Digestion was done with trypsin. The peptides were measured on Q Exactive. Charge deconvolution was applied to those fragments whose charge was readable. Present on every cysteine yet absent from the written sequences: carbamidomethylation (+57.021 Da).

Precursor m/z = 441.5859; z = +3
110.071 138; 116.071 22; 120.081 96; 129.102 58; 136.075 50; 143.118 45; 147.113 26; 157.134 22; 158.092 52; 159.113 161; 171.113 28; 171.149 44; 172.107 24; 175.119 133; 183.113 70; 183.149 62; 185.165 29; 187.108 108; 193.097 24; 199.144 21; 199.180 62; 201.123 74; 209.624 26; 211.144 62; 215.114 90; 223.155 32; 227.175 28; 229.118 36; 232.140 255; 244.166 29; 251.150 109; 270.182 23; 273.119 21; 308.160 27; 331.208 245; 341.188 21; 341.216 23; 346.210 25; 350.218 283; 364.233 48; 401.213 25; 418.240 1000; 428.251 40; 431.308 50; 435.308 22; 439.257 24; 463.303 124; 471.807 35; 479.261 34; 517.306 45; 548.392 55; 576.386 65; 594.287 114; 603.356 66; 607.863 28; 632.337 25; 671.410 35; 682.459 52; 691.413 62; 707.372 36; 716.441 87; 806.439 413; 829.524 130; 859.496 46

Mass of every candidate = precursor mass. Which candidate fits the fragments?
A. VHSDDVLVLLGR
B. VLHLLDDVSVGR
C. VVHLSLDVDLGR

Answer B: VLHLLDDVSVGR.

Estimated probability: 99%
Labelled peaks:
mz,ion
110.071,imm H
158.092,y(1)-NH3
159.113,int. VS-CO
175.119,y(1)
185.165,a(2)
187.108,int. VS
199.180,int. LL-CO
201.123,int. LD-CO
209.624,y(4)++
215.114,y(2)-NH3
223.155,int. LH-CO
227.175,int. LL
229.118,int. LD
232.140,y(2)
251.150,int. LH
308.160,y(6)-NH3++
331.208,y(3)
346.210,b(6)++
350.218,b(3)
364.233,int. LHL
401.213,y(4)-NH3
418.240,y(4)
435.308,a(4)
463.303,b(4)
479.261,int. HLLD
517.306,y(5)
548.392,a(5)
576.386,b(5)
632.337,y(6)
691.413,b(6)
806.439,b(7)